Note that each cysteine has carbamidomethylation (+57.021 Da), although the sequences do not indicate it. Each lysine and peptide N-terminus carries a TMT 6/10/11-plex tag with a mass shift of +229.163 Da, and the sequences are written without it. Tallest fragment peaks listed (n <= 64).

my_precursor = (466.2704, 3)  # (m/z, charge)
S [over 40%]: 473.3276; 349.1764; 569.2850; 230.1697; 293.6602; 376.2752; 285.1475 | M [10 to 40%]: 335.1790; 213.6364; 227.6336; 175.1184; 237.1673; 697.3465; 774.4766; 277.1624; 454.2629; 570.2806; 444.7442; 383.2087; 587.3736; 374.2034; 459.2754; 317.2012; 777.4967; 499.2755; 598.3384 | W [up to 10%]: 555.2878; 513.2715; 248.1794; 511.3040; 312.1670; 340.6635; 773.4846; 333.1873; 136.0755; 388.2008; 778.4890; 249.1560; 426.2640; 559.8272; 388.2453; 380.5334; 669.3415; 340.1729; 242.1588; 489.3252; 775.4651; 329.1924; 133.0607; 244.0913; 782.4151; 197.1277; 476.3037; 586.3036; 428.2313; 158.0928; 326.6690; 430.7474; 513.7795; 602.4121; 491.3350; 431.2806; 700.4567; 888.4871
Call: SHDQLNPK - secure, 99%
Molecular formula: C55[13C]8H103N15[15N]2O18
Bond coverage: 7 of 7
Protein's organism: Homo sapiens
Measured neutral mass: 1395.789 Da
Residues the ladder does not order: none
Interpreted peaks:
ion	m/z
y2	473.33
b4 2+	349.18
b3	569.29
whole tag	230.17
y1	376.28
b3 2+	285.15
b2 2+	227.63
y2 2+	237.17
b4	697.35
b2	454.26
y3	587.37
b1	317.20
b4-NH3 2+	340.66
a2	426.26
b4-H2O 2+	340.17
internal DQ	244.09
y4	700.46

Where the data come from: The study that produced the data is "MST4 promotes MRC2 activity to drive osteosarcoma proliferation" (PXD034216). The biological source of the sample is Homo sapiens. Conditions of this sample: strain: SaOS-2; material: osteosarcoma cells; tmt mix: MST4 overexpression and empty vector control, three replicates each. Proteins were digested with trypsin. The peptide ions were fragmented by HCD; the mass spectrometer was Orbitrap Fusion.